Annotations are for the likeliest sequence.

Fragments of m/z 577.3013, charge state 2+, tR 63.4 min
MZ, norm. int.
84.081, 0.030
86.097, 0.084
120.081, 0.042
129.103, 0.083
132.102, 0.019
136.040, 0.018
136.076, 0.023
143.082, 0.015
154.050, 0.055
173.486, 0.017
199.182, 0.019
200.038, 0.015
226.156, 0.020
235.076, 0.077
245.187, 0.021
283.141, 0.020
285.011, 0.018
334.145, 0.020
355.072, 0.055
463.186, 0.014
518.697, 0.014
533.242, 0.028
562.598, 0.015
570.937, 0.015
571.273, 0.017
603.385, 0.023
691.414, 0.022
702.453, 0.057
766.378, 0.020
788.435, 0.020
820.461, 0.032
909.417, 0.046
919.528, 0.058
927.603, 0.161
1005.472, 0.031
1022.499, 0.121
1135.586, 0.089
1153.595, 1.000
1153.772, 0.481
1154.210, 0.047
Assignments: 132.102 y1, 245.187 y2, 691.414 y6, 820.461 y7, 919.528 y8, 235.076 b2, 334.145 b3, 463.186 b4, 909.417 b8, 1022.499 b9, 1005.472 b9-NH3, 1153.595 precursor, 84.081 immonium K-NH3, 86.097 immonium L/I, 120.081 immonium F
Candidate peptides:
- SM[Oxidation]VEFNGKLL 99%
Formula: C51H84N12O16S; Precursor mass error: +2.7 ppm; Bond coverage: 5 of 9; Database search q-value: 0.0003; Source protein: DNA damage-binding protein 1 (DDB1, Q16531); Species: Homo sapiens; Observed mass: 1152.588 Da

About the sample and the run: The analysed material came from Homo sapiens. Sample details: run type: fraction series; strain: SK-N-MC expressing HLA-A*02:01; material: cells; health: Ewing sarcoma; treatment: untreated; extract: HLA class I peptides (bb7.2 immunoprecipitation); fraction: 6. The peptides went into the measurement without being digested by a protease. Spectrometer: Orbitrap Fusion.